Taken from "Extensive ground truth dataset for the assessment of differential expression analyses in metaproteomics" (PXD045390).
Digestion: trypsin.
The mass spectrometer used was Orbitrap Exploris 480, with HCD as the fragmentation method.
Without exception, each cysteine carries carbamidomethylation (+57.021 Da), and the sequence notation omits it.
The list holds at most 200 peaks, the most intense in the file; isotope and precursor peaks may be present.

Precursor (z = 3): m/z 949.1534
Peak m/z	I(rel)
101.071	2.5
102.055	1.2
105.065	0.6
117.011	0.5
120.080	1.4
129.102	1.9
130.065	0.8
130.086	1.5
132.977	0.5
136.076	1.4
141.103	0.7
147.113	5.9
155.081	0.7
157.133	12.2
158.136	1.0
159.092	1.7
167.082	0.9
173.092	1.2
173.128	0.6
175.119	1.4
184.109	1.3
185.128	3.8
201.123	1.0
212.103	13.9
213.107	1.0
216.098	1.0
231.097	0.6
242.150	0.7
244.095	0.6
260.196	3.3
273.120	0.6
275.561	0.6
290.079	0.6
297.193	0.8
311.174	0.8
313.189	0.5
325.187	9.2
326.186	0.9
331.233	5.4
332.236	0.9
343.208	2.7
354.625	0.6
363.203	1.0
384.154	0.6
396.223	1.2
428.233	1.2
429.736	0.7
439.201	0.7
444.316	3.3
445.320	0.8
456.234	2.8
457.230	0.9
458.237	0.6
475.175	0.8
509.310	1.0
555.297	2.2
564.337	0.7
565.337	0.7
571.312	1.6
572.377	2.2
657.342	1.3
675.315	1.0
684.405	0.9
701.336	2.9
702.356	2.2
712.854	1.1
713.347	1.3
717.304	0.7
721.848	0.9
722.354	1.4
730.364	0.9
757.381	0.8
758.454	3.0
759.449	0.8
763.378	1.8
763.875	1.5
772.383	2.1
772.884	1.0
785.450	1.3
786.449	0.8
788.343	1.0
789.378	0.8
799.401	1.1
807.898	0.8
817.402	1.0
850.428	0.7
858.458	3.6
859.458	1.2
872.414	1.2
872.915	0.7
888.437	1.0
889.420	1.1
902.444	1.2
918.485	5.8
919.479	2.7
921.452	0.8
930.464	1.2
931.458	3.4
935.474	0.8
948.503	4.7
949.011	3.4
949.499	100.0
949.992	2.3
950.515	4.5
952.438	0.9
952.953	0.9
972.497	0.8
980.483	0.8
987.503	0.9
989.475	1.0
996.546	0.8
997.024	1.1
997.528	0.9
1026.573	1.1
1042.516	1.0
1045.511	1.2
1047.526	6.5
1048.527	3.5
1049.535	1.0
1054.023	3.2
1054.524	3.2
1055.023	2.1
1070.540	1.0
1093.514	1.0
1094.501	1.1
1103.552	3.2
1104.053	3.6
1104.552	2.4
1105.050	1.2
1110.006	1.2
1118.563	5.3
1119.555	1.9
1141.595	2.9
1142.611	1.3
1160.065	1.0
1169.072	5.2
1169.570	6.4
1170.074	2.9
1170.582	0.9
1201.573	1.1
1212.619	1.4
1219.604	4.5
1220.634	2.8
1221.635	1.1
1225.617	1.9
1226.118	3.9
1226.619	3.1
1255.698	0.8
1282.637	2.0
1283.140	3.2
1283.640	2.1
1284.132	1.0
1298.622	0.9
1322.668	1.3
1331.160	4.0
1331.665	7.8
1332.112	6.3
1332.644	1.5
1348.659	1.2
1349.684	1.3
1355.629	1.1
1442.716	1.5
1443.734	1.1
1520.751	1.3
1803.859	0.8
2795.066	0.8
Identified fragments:
Imm-Q: 101.071
Imm-E: 102.055
Imm-F: 120.080
y1-H2O: 129.102
y1-NH3: 130.086
y1: 147.113
internal AT-H2O: 155.081
a2: 157.133
a2 isotope: 158.136
Imm-W: 159.092
internal AT: 173.092
internal PN-CO: 184.109
b2: 185.128
internal PN: 212.103
internal PN isotope: 213.107
internal TE: 231.097
internal QI: 242.150
y2: 260.196
internal EC: 290.079
internal QIA: 313.189
internal IPN: 325.187
y3: 331.233
y3 isotope: 332.236
b4: 396.223
internal WQI: 428.233
y4: 444.316
y4 isotope: 445.320
internal CWQ: 475.175
b5: 509.310
internal PNLMV: 555.297
y5: 572.377
y6: 758.454
y16++: 902.444
y7: 918.485
y17++: 980.483
y18-NH3++: 1045.511
y8: 1047.526
y8 isotope: 1048.527
y8 2nd isotope: 1049.535
y18++: 1054.023
y18++ isotope: 1054.524
y18++ 2nd isotope: 1055.023
y19++: 1103.552
y19++ isotope: 1104.053
y19++ 2nd isotope: 1104.552
y19++ 3rd isotope: 1105.050
y9: 1118.563
y20-H2O++: 1160.065
y20++: 1169.072
y20++ isotope: 1169.570
y20++ 2nd isotope: 1170.074
y20++ 3rd isotope: 1170.582
b21++: 1201.573
y10: 1219.604
y21++: 1225.617
y21++ isotope: 1226.118
y21++ 2nd isotope: 1226.619
y22++: 1282.637
y22++ isotope: 1283.140
y22++ 2nd isotope: 1283.640
y22++ 3rd isotope: 1284.132
y23-NH3++: 1322.668
y23++: 1331.160
y23++ isotope: 1331.665
y11: 1348.659
y13: 1520.751
y16: 1803.859
Sequence: AIPNLMVFRPADATETAECWQIAIK
How sure: 99%
Competing matches: n/a
Mods: only the fixed ones | Elemental formula: C127H201N33O37S2 | Calculated mass: 2844.4303 Da | Matched intensity: 45% | Bond coverage: 20 of 24 | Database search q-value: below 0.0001 | Neutral mass: 2844.438 Da | Order not shown by the fragments: A1-I2, P10-D12, A13-T14